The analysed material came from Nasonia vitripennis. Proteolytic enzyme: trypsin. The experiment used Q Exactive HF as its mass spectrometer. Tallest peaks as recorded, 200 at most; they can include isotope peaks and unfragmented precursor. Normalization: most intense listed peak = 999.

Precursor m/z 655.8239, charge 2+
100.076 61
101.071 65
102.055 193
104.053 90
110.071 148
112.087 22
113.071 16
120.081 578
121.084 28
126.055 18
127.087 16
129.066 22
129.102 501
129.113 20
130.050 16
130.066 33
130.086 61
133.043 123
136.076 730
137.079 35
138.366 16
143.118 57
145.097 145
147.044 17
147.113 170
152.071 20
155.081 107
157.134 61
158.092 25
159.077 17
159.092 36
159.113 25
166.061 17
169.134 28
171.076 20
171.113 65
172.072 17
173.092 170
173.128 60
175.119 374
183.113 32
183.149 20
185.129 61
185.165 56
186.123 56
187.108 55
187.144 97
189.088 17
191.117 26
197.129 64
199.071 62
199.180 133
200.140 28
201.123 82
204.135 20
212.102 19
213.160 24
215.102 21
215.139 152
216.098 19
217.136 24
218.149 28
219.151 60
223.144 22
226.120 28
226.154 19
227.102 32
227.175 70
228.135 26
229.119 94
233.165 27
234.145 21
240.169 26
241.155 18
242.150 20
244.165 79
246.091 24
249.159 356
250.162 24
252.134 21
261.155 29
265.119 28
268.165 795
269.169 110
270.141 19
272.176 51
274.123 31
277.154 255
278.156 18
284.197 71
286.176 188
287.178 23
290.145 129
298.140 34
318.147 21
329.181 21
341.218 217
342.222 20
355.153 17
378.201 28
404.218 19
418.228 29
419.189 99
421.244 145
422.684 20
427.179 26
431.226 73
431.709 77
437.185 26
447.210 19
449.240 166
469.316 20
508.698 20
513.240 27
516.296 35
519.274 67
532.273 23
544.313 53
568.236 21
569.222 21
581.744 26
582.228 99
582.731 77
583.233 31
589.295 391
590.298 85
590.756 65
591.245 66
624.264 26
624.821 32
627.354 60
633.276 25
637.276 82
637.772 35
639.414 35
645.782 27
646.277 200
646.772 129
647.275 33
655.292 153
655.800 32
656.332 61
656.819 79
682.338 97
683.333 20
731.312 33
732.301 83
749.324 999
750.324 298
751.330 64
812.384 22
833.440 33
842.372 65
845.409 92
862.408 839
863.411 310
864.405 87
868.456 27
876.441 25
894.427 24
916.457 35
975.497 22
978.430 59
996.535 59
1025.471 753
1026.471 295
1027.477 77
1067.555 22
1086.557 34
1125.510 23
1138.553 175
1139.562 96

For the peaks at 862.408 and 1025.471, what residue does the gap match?
Between the peaks lies a gap of 163.063, matching tyrosine (Y), for which the residue mass is 163.063.

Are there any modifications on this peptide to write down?
Yes, namely carbamidomethylation on C6.

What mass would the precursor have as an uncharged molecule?
(m/z − 1.00728) × 2 = 1309.633 Da.

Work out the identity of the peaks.
mz,ion
175.12,y1 +R
290.15,y2 +D
419.19,y3 +E
532.27,y4 +I
589.30,y5 +G
749.32,y6 +C[+57.0215]
862.41,y7 +I
431.71,y7 2+
1025.47,y8 +Y
513.24,y8 2+
1138.55,y9 +L
173.09,b2 +AT
286.18,b3 +L
449.24,b4 +Y
158.09,y1-NH3
731.31,y6-H2O
732.30,y6-NH3
155.08,b2-H2O
268.17,b3-H2O
431.23,b4-H2O
544.31,b5-H2O
145.10,a2
421.24,a4
143.12,GI-CO internal
171.11,GI internal
187.14,TL-CO internal
197.13,TL-H2O internal
215.14,TL internal
249.16,LY-CO internal
274.12,IC[+57.0215] internal
277.15,LY internal
378.20,TLY internal
437.19,YIC[+57.0215] internal
102.06,imm E
112.09,imm R-NH3
129.11,imm R
133.04,imm C(cam)
136.08,imm Y
137.08,imm Y isotope
250.16,LY-CO internal isotope
269.17,b3-H2O isotope
278.16,LY internal isotope
287.18,b3 isotope
590.30,y5 isotope
750.32,y6 isotope
751.33,y6 2nd isotope
863.41,y7 isotope
1026.47,y8 isotope
1027.48,y8 2nd isotope
1139.56,y9 isotope

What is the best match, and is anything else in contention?
ATLYIC[+57.0215]GIEDR (prob. 0.99)

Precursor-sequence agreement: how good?
The error is -0.3 ppm, given a calculated m/z of 655.8241.

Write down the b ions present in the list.
b2, b3 and b4.